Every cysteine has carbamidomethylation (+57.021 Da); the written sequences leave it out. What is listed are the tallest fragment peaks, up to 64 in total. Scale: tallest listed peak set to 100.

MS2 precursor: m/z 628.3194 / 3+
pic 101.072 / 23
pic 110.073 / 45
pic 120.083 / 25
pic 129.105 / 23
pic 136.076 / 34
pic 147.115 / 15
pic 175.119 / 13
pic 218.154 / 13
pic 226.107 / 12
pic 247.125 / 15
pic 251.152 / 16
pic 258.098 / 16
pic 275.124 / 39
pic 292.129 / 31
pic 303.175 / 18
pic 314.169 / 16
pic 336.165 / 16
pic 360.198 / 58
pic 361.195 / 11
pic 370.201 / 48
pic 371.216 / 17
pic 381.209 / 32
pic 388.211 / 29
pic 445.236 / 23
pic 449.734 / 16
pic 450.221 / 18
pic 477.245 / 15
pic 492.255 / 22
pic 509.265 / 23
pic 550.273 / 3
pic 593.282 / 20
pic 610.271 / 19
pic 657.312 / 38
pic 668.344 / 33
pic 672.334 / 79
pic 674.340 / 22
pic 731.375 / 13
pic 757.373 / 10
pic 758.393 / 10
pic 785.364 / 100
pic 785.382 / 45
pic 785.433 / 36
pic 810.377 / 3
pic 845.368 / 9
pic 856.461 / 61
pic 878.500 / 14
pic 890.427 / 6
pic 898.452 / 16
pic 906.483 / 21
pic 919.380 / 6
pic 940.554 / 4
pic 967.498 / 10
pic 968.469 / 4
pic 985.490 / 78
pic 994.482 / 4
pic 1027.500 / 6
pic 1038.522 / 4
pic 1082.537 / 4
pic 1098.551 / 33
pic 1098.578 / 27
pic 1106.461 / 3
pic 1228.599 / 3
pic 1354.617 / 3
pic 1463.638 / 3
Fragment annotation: 101.07 = imm(Q), 110.07 = imm(H), 136.08 = imm(Y), 147.12 = y1, 251.15 = internal-HI, 275.12 = b2, 292.13 = internal-YQ, 314.17 = internal-IEA, 370.20 = b3-H2O, 381.21 = y3, 388.21 = b3, 445.24 = b4, 449.73 = b8++, 492.26 = y4-NH3, 509.27 = y4, 657.31 = b6, 672.33 = y5, 757.37 = a7, 785.36 = b7, 785.43 = y6, 856.46 = y7, 898.45 = b8, 967.50 = y8-H2O, 968.47 = y8-NH3, 985.49 = y8, 1027.50 = b9, 1098.55 = b10, 1098.58 = y9
Ranked matches:
  HHIGPDQIEALYQYAK	0.99
Modified residues: none
Elemental formula: C86H127N23O25
Theoretical neutral mass: 1881.9373 Da
Bonds covered: 12 of 15
Measured neutral mass: 1881.936 Da
Order taken from the database: P5-D6, Y14-A15

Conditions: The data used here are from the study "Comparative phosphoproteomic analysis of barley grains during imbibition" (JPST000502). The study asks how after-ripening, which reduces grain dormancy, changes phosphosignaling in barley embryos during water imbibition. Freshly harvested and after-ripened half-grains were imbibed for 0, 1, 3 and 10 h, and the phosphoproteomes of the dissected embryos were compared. Recorded for this sample: organism: Hordeum vulgare; strain: Golden Promise; material: embryo; extract: phosphopeptide enrichment (HAMMOC, titania). Peptides were produced with trypsin as the protease. Acquisition was done on TripleTOF 5600.